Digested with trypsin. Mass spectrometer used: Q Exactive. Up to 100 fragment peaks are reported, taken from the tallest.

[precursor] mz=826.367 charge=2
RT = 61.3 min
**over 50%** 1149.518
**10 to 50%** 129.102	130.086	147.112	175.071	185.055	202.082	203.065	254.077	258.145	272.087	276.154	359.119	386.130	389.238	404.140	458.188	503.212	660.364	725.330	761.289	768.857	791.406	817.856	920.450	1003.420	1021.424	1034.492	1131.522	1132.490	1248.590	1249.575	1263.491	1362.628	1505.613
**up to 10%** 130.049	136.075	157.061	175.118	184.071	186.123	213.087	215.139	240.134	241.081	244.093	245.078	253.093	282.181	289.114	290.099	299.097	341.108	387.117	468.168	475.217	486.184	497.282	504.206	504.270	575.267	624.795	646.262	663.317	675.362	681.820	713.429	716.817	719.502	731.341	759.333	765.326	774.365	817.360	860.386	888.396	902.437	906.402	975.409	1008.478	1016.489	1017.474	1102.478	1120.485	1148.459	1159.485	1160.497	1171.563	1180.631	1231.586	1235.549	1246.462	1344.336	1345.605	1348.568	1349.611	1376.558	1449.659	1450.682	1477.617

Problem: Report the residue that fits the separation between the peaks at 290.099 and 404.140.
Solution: The observed gap, 114.041, agrees with the residue mass of asparagine (N), 114.043.

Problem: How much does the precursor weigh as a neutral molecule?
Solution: Take the m/z, subtract 1.00728, multiply what remains by 2, and you get 1650.719 Da.

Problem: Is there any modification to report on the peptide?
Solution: No.

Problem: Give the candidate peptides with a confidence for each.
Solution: DSSNVDNEMRDIEK 0.99

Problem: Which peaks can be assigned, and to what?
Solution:
  147.112 y1 +K
  276.154 y2 +E
  389.238 y3 +I
  504.270 y4 +D
  660.364 y5 +R
  791.406 y6 +M
  920.450 y7 +E
  1034.492 y8 +N
  1149.518 y9 +D
  575.267 y9^2
  1248.590 y10 +V
  624.795 y10^2
  1362.628 y11 +N
  681.820 y11^2
  1449.659 y12 +S
  725.330 y12^2
  768.857 y13^2 +S
  203.065 b2 +DS
  290.099 b3 +S
  404.140 b4 +N
  503.212 b5 +V
  1148.459 b10
  1263.491 b11 +D
  1376.558 b12 +I
  1505.613 b13 +E
  129.102 y1-18
  130.086 y1-17
  258.145 y2-18
  902.437 y7-18
  1016.489 y8-18
  1017.474 y8-17
  1131.522 y9-18
  1132.490 y9-17
  1345.605 y11-17
  716.817 y12-17^2
  185.055 b2-18
  272.087 b3-18
  386.130 b4-18
  387.117 b4-17
  486.184 b5-17
  1246.462 b11-17
  175.071 a2
  475.217 a5
  1348.568 a12
  1477.617 a13
  817.360 prec-18^2
  817.856 prec-17^2
  184.071 SN-18 internal
  202.082 SN internal
  244.093 NE internal
  289.114 SSN internal
  341.108 DNE-18 internal
  359.119 DNE internal
  458.188 VDNE internal

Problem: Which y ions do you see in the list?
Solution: y1, y2, y3, y4, y5, y6, y7, y8, y9, y10, y11, y12 and y13.

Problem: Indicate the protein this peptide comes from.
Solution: SLC2A13 (MEDL_59130, A0A8S3UT14), residues 227 to 240.

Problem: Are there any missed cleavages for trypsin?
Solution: 1, namely after R10.